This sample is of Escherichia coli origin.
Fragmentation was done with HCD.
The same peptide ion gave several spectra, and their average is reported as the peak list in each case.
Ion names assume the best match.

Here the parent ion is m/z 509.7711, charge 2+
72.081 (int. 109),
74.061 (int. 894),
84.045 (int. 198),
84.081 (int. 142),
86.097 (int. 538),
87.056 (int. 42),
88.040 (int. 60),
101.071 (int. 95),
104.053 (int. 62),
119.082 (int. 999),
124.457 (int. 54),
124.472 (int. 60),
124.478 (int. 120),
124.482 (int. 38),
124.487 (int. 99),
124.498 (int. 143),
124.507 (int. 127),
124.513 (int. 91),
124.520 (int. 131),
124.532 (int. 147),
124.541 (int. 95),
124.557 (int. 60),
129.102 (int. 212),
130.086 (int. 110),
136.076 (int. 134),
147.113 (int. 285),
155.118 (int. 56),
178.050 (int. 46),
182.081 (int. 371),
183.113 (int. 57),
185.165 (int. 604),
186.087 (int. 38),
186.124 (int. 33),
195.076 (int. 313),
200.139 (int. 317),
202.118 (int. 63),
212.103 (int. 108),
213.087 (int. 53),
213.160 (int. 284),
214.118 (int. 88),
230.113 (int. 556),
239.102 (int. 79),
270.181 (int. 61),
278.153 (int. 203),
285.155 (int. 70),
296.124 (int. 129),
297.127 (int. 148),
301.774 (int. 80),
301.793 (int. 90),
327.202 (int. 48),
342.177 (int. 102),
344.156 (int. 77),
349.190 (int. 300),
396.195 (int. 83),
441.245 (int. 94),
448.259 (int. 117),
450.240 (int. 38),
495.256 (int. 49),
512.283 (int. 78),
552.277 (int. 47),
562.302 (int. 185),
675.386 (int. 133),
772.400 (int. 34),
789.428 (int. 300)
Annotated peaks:
  147.113 y1
  278.153 y2
  349.190 y3
  448.259 y4
  562.302 y5
  675.386 y6
  789.428 y7
  230.113 b2
  344.156 b3
  129.102 y1-H2O
  130.086 y1-NH3
  772.400 y7-NH3
  212.103 b2-H2O
  213.087 b2-NH3
  74.061 a1
  202.118 a2
  285.155 int. NVA
  327.202 int. LNV
  342.177 int. NLN
  441.245 int. NLNV
  72.081 V immonium
  84.045 Q-NH3 immonium
  84.081 K-NH3 immonium
  86.097 L/I immonium
  87.056 N immonium
  101.071 Q immonium
  104.053 M immonium
Matches: {"TQNLNVAMK": "almost certain"}
Matched intensity: 49%